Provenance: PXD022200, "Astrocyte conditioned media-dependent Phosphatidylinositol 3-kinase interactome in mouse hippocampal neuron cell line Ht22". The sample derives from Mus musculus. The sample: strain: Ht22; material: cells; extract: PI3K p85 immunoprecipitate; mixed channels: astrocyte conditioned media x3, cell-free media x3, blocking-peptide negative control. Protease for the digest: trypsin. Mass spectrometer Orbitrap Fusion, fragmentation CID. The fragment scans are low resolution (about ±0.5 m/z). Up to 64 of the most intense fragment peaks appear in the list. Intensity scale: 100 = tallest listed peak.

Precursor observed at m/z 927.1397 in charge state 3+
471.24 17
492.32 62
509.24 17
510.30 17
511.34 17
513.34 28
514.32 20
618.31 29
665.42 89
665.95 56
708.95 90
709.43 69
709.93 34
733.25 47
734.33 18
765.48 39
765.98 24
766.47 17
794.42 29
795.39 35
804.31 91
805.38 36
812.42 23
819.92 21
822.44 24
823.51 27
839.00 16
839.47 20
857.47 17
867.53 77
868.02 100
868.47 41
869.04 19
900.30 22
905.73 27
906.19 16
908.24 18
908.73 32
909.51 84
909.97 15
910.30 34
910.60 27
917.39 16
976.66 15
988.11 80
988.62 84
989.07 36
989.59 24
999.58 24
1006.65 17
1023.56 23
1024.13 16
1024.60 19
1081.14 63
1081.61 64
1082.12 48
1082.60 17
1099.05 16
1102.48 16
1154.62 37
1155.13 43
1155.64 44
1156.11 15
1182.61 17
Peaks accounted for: 708.95 y13²⁺, 665.42 y12²⁺, 988.11 y18²⁺, 867.53 y16²⁺, 1081.14 y20²⁺, 765.48 y14²⁺ or b14-H2O²⁺, 908.73 y8, 1023.56 y19²⁺, 900.30 b8-H2O, 471.24 b4-NH3, 1102.48 y10-NH3, 839.00 y15²⁺
Top hit: QPDFMDALQGFLSPLNPAHQLGNLR
Confidence in the match: 90%
Other candidates: none close
Molecular formula: C124H191N35O36S
Calculated monoisotopic mass: 2778.3912 Da
Bonds covered: 8 of 24
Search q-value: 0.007
Protein: Phosphatidylinositol 4,5-bisphosphate 3-kinase catalytic subunit alpha isoform (Pik3ca, P42337)
Location: 741-765
Observed mass: 2778.397 Da
Order not fixed by the main ion series: Q1-M5, L8-Q9, F11-L12, P14-P17, A18-R25